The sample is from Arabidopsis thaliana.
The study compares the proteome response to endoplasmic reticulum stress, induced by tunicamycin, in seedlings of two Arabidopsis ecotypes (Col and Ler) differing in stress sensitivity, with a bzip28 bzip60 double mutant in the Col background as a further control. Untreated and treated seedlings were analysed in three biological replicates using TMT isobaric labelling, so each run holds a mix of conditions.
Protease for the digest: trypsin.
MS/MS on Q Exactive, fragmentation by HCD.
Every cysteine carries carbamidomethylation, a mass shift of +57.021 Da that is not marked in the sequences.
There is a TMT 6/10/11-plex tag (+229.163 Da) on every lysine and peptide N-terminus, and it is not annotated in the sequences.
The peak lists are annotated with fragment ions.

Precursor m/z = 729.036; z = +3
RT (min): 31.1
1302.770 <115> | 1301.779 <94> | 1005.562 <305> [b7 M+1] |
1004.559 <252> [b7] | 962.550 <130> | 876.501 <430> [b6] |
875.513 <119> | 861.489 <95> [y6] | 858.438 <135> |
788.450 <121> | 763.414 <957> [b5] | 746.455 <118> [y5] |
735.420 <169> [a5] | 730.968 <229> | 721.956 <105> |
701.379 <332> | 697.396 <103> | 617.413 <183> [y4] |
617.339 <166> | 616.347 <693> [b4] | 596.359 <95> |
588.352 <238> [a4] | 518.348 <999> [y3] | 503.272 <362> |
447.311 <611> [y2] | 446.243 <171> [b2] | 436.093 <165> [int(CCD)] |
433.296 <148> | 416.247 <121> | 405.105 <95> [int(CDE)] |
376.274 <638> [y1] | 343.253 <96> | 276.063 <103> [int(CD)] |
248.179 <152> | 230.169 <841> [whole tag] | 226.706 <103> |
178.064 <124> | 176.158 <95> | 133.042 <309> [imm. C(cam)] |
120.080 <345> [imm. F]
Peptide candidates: {"TDGLFLQCCDEVAAK": "99%"}
Modifications: only the fixed ones; Formula: C88[13C]8H155N21[15N]2O30S2; Monoisotopic mass: 2184.0961 Da; Explained intensity: 72%; From protein: Isocitrate dehydrogenase [NAD] catalytic subunit 6, mitochondrial (IDH6, Q8LG77); Organism: Arabidopsis thaliana; Order not shown by the fragments: T1-D2, G3-L4